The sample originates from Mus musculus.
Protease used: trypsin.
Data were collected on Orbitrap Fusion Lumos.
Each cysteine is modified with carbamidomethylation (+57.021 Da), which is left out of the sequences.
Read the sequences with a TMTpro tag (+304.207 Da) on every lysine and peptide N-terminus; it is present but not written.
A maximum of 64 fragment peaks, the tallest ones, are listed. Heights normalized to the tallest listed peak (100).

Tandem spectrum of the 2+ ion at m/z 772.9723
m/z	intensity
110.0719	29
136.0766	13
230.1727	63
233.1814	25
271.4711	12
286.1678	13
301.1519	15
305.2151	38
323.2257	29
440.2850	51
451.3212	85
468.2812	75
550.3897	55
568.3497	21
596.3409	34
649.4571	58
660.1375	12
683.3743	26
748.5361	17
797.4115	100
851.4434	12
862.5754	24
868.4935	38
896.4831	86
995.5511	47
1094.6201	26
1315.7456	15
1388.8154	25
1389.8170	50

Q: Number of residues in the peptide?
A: Its length is 8 residues.

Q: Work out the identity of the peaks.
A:
| m/z | ion |
|---|---|
| 797.4115 | b4 |
| 896.4831 | b5 |
| 451.3212 | y1 |
| 468.2812 | b1 |
| 649.4571 | y3 |
| 550.3897 | y2 |
| 440.2850 | a1 |
| 995.5511 | b6 |
| 305.2151 | intact tag |
| 868.4935 | a5 |
| 596.3409 | b2 |
| 1094.6201 | b7 |
| 683.3743 | b3 |
| 862.5754 | y5 |
| 568.3497 | a2 |
| 748.5361 | y4 |
| 301.1519 | int(SNV) |
| 136.0766 | Imm-Y |

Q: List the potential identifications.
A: {"YQSNVVVK": 0.99}

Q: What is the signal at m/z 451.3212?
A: m/z 451.3212 corresponds to y1, i.e. the last residue (K), charge 1+.

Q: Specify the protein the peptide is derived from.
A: Noelin-2 (Olfm2, Q8BM13), residues 277 to 284.

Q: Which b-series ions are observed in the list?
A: b1, b2, b3, b4, b5, b6 and b7.

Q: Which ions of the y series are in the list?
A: y1, y2, y3, y4 and y5.